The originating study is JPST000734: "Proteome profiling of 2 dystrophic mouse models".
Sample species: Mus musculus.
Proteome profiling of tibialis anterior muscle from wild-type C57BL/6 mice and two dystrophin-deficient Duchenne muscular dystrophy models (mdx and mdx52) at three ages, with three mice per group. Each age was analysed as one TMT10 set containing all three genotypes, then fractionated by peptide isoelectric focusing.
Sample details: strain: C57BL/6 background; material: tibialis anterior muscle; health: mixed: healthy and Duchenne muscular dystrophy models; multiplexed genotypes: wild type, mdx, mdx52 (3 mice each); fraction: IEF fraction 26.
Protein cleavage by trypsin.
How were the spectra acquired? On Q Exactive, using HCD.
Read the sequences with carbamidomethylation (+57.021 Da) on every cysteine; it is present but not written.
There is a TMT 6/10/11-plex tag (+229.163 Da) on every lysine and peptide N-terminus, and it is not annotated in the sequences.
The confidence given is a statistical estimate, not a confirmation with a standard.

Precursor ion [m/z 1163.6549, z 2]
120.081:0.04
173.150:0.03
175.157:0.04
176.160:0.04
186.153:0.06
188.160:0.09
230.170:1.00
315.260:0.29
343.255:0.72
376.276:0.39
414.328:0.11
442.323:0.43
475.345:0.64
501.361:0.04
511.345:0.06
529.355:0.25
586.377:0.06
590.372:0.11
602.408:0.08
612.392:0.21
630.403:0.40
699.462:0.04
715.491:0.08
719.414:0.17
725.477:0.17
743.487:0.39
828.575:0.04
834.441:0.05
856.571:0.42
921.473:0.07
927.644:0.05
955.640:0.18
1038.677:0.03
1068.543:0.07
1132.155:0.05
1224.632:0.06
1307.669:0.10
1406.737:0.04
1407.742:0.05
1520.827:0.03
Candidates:
* LVSTLLVM(ox)GVFSDEDVK (confidence 99%)
Chemical formula: C99[13C]8H178N20[15N]2O32S | Share of listed intensity explained: 94% | Backbone bonds with an ion: 15 of 16 | Species: Mus musculus | Neutral mass: 2325.295 Da
Marked peaks: 120.08 (imm(F)), 230.17 (tag ion), 315.26 (a1), 343.26 (b1), 376.28 (y1), 414.33 (a2), 442.32 (b2), 475.35 (y2), 501.36 (a3), 511.35 (b3-H2O), 529.36 (b3), 590.37 (y3), 602.41 (a4), 612.39 (b4-H2O), 630.40 (b4), 715.49 (a5), 719.41 (y4), 725.48 (b5-H2O), 743.49 (b5), 828.58 (a6), 834.44 (y5), 856.57 (b6), 921.47 (y6), 927.64 (a7), 955.64 (b7), 1038.68 (b8-CH4SO), 1068.54 (y7), 1224.63 (y9), 1307.67 (y10-CH4SO), 1406.74 (y11-CH4SO), 1407.74 (y11-CH4SO iso1)